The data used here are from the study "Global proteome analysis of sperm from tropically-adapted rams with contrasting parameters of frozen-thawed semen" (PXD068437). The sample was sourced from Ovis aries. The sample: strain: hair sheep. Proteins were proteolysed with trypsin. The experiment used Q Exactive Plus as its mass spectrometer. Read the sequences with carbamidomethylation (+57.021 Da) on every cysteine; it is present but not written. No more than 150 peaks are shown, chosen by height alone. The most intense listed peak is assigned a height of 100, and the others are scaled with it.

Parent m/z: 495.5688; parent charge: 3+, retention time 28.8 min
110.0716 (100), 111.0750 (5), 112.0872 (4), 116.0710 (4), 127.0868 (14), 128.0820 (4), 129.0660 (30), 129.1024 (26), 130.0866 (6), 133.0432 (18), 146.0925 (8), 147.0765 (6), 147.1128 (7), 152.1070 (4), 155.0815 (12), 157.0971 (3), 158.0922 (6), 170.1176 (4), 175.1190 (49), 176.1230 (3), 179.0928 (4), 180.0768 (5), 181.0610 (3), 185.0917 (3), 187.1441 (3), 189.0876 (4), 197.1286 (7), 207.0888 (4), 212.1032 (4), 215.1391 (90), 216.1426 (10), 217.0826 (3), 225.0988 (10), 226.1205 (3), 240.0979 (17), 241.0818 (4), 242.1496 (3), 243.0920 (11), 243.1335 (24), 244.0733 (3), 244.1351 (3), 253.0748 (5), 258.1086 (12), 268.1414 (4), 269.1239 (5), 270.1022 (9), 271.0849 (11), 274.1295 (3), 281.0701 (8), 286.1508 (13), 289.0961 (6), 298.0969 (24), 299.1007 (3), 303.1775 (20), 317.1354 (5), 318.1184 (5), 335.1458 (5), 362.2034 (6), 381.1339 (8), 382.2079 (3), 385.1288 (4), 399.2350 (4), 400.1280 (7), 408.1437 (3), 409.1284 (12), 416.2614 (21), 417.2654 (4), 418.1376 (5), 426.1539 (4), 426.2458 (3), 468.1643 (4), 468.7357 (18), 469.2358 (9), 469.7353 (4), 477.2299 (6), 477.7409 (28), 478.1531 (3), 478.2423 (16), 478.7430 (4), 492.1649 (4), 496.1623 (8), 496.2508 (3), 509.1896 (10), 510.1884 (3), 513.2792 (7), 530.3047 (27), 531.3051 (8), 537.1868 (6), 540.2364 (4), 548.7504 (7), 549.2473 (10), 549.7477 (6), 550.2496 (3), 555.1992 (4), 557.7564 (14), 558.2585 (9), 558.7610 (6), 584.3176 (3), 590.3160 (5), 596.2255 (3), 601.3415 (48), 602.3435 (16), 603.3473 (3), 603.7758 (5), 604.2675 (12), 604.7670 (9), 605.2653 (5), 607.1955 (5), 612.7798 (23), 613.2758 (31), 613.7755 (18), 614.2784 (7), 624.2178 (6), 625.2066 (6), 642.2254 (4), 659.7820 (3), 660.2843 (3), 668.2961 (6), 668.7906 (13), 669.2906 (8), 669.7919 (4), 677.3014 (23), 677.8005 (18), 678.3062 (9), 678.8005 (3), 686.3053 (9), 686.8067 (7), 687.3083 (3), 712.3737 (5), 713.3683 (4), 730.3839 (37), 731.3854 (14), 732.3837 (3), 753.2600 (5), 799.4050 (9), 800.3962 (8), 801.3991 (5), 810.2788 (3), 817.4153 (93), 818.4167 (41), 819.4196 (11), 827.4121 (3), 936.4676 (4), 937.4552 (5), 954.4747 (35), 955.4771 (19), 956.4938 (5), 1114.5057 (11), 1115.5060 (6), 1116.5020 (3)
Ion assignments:
  175.12 y1
  303.18 y2
  416.26 y3
  530.30 y4
  601.34 y5
  730.38 y6
  817.42 y7
  954.47 y8
  477.74 y8(2+)
  1114.51 y9
  557.76 y9(2+)
  686.31 y11(2+)
  243.13 b2
  158.09 y1-17
  286.15 y2-17
  399.24 y3-17
  513.28 y4-17
  584.32 y5-17
  712.37 y6-18
  799.41 y7-18
  800.40 y7-17
  936.47 y8-18
  937.46 y8-17
  468.74 y8-18(2+)
  548.75 y9-18(2+)
  549.25 y9-17(2+)
  612.78 y10-18(2+)
  613.28 y10-17(2+)
  677.30 y11-18(2+)
  215.14 a2
  189.09 internal SE-28
  207.09 internal HS-18
  217.08 internal SE
  225.10 internal HS
  240.10 internal EQ-18
  242.15 internal LQ
  258.11 internal EQ
  270.10 internal CH-28
  289.10 internal QC
  298.10 internal CH
  385.13 internal CHS
  400.13 internal EQC-18
  418.14 internal EQC
  426.15 internal QCH
  555.20 internal EQCH
  110.07 imm(H)
  112.09 imm(R-17)
  133.04 imm(C(cam))
  111.08 imm(H) iso1
  176.12 y1 iso1
  216.14 a2 iso1
  244.14 b2 iso1
  299.10 internal CH iso1
  417.27 y3 iso1
  469.24 y8-18(2+) iso1
  469.74 y8-18(2+) iso2
  478.24 y8(2+) iso1
  478.74 y8(2+) iso2
  531.31 y4 iso1
  549.75 y9-17(2+) iso1
  550.25 y9-17(2+) iso2
  558.26 y9(2+) iso1
  558.76 y9(2+) iso2
  602.34 y5 iso1
  603.35 y5 iso2
  613.78 y10-17(2+) iso1
  614.28 y10-17(2+) iso2
  677.80 y11-18(2+) iso1
  678.31 y11-18(2+) iso2
  686.81 y11(2+) iso1
  687.31 y11(2+) iso2
  731.39 y6 iso1
  732.38 y6 iso2
  801.40 y7-17 iso1
  818.42 y7 iso1
  819.42 y7 iso2
  955.48 y8 iso1
  1115.51 y9 iso1
  1116.50 y9 iso2
Possible identities:
1. LEQCHSEANLQR: confident, 99%
PTMs: only the fixed ones
Explained intensity: 73%
Backbone bonds with an ion: 11 of 11
Neutral mass: 1483.685 Da